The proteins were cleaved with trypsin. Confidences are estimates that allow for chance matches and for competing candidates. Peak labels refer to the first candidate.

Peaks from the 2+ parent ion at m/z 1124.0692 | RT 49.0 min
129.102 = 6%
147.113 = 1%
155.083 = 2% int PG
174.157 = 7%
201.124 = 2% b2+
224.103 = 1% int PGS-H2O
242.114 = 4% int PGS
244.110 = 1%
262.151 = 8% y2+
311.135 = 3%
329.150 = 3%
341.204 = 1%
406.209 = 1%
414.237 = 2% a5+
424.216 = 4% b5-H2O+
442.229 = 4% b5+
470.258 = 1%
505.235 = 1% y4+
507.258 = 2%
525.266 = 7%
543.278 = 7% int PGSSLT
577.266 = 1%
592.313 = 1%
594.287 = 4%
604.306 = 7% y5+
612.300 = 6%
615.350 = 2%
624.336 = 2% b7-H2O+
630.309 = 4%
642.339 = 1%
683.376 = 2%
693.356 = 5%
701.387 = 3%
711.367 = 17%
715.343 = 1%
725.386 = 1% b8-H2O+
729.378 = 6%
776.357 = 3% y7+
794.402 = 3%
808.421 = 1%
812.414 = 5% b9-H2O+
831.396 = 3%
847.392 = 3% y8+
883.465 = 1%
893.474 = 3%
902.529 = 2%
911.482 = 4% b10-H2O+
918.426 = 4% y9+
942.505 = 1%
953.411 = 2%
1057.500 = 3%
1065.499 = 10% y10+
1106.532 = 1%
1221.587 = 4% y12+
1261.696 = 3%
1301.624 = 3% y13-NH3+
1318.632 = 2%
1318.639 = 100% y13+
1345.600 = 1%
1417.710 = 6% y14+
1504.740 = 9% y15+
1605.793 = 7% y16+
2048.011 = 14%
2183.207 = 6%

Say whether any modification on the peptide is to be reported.
Modifications to report: none.

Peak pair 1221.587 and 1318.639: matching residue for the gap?
The residue mass of proline (P) is 97.053, which matches the gap of 97.052.

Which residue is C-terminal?
Arginine (R)

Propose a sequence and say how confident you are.
TVPGSSLTSVPGVFAAGDVQDSR - 99%

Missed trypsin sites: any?
Count: 0.